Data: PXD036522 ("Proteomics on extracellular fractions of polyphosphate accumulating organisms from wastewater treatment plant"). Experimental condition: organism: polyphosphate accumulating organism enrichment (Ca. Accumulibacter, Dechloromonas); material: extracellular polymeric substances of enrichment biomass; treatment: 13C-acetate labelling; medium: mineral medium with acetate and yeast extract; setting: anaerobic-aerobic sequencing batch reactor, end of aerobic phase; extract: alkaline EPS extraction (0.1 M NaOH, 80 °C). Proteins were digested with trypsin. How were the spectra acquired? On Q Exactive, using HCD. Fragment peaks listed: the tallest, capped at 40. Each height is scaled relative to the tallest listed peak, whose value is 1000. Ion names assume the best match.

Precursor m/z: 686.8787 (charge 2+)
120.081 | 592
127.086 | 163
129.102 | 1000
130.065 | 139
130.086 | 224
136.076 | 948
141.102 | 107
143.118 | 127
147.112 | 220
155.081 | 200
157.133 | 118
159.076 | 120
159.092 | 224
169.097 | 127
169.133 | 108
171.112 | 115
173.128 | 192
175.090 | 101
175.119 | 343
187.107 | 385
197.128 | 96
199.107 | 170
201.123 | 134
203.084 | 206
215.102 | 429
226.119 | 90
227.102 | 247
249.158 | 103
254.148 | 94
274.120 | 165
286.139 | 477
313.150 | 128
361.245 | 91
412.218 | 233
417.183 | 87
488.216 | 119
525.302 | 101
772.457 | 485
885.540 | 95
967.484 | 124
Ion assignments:
- 147.11: y1 +K
- 361.25: y3 +IT
- 772.46: y8
- 885.54: y9 +L
- 215.10: b2 +DV
- 286.14: b3 +A
- 417.18: b4 +M
- 488.22: b5 +A
- 129.10: y1-H2O
- 130.09: y1-NH3
- 187.11: a2
- 274.12: internal-AMA
- 313.15: internal-PGSA
- 412.22: internal-PGSAV
- 525.30: internal-PGSAVI
Likeliest peptide: DVAMALPGSAVITK
Estimated confidence: firm, 99%
Monoisotopic mass: 1371.7432 Da; Share of listed intensity explained: 46%; Backbone bonds with an ion: 7 of 13; Neutral mass: 1371.743 Da